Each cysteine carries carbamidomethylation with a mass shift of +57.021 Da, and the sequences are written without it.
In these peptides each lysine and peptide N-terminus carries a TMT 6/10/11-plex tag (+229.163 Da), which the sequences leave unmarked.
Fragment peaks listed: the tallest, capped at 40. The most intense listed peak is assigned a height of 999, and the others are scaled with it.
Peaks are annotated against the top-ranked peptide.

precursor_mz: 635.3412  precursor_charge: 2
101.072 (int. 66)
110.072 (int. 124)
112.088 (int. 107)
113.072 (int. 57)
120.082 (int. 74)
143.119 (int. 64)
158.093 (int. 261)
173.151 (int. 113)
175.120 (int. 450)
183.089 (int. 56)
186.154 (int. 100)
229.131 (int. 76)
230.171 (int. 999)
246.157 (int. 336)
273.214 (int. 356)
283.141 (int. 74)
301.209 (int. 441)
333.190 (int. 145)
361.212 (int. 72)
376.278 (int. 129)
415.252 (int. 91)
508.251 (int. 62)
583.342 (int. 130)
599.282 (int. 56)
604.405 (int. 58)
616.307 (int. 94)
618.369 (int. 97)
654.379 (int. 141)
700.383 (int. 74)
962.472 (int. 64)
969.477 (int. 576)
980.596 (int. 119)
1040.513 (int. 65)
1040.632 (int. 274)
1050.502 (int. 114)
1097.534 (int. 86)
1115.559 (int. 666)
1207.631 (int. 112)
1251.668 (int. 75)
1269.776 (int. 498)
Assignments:
175.120	y1
333.190	y3
616.307	y6
969.477	y10
301.209	b1
583.342	b4
654.379	b5
158.093	y1-NH3
599.282	y6-NH3
273.214	a1
283.141	int. PGQ
508.251	int. PGQAPG
101.072	Q immonium
112.088	R-NH3 immonium
230.171	cleaved tag
Best hit: APGQAPGEGTR
Estimated confidence: 99%
Mods: only the fixed ones
Chemical formula: C50[13C]4H89N16[15N]O18
Theoretical neutral mass: 1268.6676 Da
Intensity explained: 52%
Bonds covered: 5 of 10
Neutral mass: 1268.668 Da
Cleavage: one end was not made by the enzyme
Order taken from the database: P2-Q4, P6-E8, G9-T10

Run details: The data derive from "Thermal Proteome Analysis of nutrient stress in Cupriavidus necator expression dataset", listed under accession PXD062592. Material from Cupriavidus necator H16 was analysed. Experimental condition: strain: H16; material: cells. Proteins were subjected to digestion with trypsin. Instrument: Q Exactive. Where isotope peaks gave a fragment's charge, it was converted to its singly charged m/z.